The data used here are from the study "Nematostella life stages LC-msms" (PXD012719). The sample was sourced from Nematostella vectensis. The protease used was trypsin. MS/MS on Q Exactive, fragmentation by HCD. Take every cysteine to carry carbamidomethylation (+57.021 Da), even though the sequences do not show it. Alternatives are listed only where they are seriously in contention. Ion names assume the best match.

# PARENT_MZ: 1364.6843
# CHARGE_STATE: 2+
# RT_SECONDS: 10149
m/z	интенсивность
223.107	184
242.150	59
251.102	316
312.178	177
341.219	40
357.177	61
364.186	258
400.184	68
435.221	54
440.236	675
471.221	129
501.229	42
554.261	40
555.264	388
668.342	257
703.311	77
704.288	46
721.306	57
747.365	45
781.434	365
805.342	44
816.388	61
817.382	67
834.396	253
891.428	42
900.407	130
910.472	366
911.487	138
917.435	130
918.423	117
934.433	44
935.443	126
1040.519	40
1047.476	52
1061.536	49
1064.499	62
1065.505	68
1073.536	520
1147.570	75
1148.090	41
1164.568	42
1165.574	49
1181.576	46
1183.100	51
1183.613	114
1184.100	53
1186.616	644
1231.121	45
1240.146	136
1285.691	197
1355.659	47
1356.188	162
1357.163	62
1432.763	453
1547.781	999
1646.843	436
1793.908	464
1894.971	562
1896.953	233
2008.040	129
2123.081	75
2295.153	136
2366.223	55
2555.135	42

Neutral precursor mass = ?
2727.354 Da; that is (m/z − 1.00728) times 2.

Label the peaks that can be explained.
y2: 312.178
y3: 440.236
y4: 555.264
y5: 668.342
y6: 781.434
y7: 910.472
y8: 1073.536
y9: 1186.616
y10: 1285.691
y11: 1432.763
y12: 1547.781
y13: 1646.843
y14: 1793.908
y15: 1894.971
y16: 2008.040
y17^2+: 1061.536
y19^2+: 1147.570
y20^2+: 1183.100
b2: 251.102
b3: 364.186
b4: 435.221
b7: 721.306
b8: 834.396
b9: 935.443
b11: 1181.576
y21-NH3^2+: 1231.121
b7-H2O: 703.311
b7-NH3: 704.288
b8-H2O: 816.388
b8-NH3: 817.382
b9-H2O: 917.435
b9-NH3: 918.423
b10-H2O: 1064.499
b10-NH3: 1065.505
b11-NH3: 1164.568
a2: 223.107
prec-H2O^2+: 1355.659
prec-NH3^2+: 1356.188
int. LAG: 242.150
int. LDQ: 357.177
int. GDNL: 400.184
b11-NH3 isotope: 1165.574

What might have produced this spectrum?
SYLAGDNLTFVDFVLYELLDQHR
Chance of being right: 99%
Lower-ranked matches: n/a

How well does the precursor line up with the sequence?
The computed m/z is 1364.6845; the error is therefore -0.1 ppm.